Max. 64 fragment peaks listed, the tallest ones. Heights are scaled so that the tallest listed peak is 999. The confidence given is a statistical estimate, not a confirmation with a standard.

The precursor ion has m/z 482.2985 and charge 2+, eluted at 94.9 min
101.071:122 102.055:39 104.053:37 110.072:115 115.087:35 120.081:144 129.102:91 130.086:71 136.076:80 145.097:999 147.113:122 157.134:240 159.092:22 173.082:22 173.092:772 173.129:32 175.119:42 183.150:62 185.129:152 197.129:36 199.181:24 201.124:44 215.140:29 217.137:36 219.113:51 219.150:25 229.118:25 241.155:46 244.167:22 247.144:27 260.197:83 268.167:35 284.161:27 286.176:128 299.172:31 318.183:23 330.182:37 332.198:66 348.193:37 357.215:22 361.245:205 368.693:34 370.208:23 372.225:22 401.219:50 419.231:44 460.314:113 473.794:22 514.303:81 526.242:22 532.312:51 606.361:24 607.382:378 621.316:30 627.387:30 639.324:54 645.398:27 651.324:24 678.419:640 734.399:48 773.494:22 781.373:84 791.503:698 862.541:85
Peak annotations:
120.081  Imm-F
129.102  y1-18
130.086  y1-17
145.097  a2
147.113  y1
157.134  int AL-28
173.092  b2
173.129  int VT-28
185.129  int AL
197.129  int TL-18
201.124  int VT
215.140  int TL
219.113  int AF
219.150  int FV-28
247.144  int FV
260.197  y2
268.167  b3-18
286.176  b3
318.183  int AFV
330.182  int FVT-18
332.198  int LAF
348.193  int FVT
357.215  b4
361.245  y3
419.231  int AFVT
460.314  y4
607.382  y5
678.419  y6
773.494  y7-18
791.503  y7
862.541  y8
Proposed sequence: TALAFVTLK (99%)
Molecular formula: C46H78N10O12
Calculated monoisotopic mass: 962.5801 Da
Precursor error: +2.5 ppm

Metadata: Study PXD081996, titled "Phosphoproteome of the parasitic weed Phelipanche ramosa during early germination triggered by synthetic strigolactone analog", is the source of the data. The study examines protein phosphorylation changes in conditioned seeds of the root parasitic weed branched broomrape during early germination induced by the synthetic strigolactone analog rac-GR24. Conditioned seeds were treated with GR24 or water for 30 min and 6 h, and peptides before and after phosphopeptide enrichment were profiled. Only one run is deposited here. Proteolysis was carried out with trypsin. Instrument: Orbitrap Exploris 240 (fragmentation by HCD).